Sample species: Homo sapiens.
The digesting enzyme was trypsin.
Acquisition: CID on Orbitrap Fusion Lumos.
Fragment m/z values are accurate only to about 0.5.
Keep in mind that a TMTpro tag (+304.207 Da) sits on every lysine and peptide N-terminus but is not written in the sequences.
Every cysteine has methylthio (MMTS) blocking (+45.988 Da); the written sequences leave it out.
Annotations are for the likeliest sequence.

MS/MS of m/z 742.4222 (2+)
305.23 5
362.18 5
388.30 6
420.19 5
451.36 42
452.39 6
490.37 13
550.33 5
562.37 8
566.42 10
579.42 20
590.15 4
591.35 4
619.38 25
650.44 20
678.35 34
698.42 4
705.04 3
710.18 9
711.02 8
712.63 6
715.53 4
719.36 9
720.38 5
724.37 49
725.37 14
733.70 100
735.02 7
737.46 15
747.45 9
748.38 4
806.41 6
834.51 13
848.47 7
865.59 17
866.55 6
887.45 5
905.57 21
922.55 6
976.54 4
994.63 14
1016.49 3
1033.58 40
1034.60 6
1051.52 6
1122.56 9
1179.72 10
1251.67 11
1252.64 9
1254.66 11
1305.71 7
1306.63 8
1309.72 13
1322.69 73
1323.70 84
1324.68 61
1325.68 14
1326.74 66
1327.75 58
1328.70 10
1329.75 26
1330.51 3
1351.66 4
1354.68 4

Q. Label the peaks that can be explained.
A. 362.18 is b1; 451.36 is y1; 452.39 is y1 M+1; 490.37 is b2; 562.37 is y2-NH3; 579.42 is y2; 591.35 is a3; 619.38 is b3; 650.44 is y3; 733.70 is precursor-H2O²⁺; 737.46 is y4; 747.45 is b4; 748.38 is b4 M+1; 806.41 is a5; 834.51 is b5; 848.47 is y5-NH3; 865.59 is y5; 866.55 is y5 M+1; 887.45 is b6-H2O; 905.57 is b6; 976.54 is y6-H2O; 994.63 is y6; 1016.49 is b7-NH3; 1033.58 is b7; 1034.60 is b7 M+1; 1122.56 is y7

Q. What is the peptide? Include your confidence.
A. GQEQSAQK
Estimated confidence: firm, 99%

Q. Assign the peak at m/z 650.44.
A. m/z 650.44 is assigned as y3, that is, the last 3 residues (AQK), charge 1+.

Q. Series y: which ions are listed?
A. y1, y2, y3, y4, y5, y6 and y7.